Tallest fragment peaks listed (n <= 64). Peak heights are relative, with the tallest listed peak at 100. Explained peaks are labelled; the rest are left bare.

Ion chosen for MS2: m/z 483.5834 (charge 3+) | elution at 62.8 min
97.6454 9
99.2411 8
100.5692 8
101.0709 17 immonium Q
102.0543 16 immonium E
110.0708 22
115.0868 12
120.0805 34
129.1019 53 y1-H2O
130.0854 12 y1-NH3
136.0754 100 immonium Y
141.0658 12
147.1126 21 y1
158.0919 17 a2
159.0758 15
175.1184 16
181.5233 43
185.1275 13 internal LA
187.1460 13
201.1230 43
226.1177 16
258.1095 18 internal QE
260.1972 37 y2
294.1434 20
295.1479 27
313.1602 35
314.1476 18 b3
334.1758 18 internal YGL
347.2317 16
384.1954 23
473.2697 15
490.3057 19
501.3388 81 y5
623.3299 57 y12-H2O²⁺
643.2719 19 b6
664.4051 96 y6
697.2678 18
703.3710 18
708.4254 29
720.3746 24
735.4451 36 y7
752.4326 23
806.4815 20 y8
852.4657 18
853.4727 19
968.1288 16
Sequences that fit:
  NAQEEAAAYGLALK (99%)
Modifications: none | Chemical formula: C63H101N17O22 | Precursor mass error: -1.6 ppm | From protein: Uncharacterized protein (TGME49_268830, S8F0X4) | Location: 482-495 | Taxon: Toxoplasma gondii | Precursor neutral mass: 1447.728 Da | Residues the ladder does not order: N1-Q3, E4-A6, G10-A12

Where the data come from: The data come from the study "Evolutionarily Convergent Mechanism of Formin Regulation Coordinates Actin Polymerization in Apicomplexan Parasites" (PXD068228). The sample was obtained from Toxoplasma gondii ME49. Bead-bound proteins boiled in reducing buffer, partly separated on 12% Bis-Tris gel, Coomassie-stained, excised, reduced, alkylated, trypsin-digested in gel; 2 h C18 nanoLC on Orbitrap Eclipse, data-dependent HCD MS2. Experimental condition: strain: ME49; extract: in-gel tryptic digest. Protease used: trypsin. Measurements were performed with Orbitrap Eclipse as the instrument.